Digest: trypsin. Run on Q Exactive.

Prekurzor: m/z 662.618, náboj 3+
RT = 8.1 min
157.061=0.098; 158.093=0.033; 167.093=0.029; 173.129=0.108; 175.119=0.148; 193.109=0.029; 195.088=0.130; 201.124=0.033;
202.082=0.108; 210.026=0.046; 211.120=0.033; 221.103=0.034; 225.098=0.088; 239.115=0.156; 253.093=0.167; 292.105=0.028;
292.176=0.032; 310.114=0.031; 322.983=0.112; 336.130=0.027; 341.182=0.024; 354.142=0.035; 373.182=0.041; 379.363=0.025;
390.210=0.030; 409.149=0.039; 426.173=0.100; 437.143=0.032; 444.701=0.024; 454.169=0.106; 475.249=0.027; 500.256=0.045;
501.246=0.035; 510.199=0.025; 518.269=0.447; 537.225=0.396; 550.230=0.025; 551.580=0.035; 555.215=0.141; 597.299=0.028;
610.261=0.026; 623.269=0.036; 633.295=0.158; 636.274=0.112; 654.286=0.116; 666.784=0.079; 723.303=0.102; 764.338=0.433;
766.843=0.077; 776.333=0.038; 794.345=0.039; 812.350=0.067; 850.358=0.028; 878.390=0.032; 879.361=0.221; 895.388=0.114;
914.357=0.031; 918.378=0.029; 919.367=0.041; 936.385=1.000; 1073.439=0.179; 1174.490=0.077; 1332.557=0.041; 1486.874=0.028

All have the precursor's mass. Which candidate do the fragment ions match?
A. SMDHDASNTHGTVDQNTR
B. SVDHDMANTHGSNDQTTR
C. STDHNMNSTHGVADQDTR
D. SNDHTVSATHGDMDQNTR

D fits best. b and y ions matched to peaks: 4 for A, 2 for B, 2 for C and 19 for D.

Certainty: near certain, 99%
Fragment ions: 175.119 = y1+; 390.210 = y3+; 518.269 = y4+; 633.295 = y5+; 764.338 = y6+; 879.361 = y7+; 936.385 = y8+; 1073.439 = y9+; 537.225 = y9++; 1174.490 = y10+; 623.269 = y11++; 1332.557 = y12+; 666.784 = y12++; 766.843 = y14++; 202.082 = b2+; 454.169 = b4+; 555.215 = b5+; 654.286 = b6+; 812.350 = b8+; 158.093 = y1-NH3+; 373.182 = y3-NH3+; 500.256 = y4-H2O+; 501.246 = y4-NH3+; 918.378 = y8-H2O+; 919.367 = y8-NH3+; 437.143 = b4-NH3+; 636.274 = b6-H2O+; 723.303 = b7-H2O+; 794.345 = b8-H2O+; 895.388 = b9-H2O+; 426.173 = a4+; 167.093 = int HG-CO; 173.129 = int TV-CO; 195.088 = int HG; 201.124 = int TV; 211.120 = int HT-CO; 221.103 = int HT-H2O; 225.098 = int DH-CO; 239.115 = int HT; 253.093 = int DH; 310.114 = int HGD; 336.130 = int DHT-H2O; 354.142 = int DHT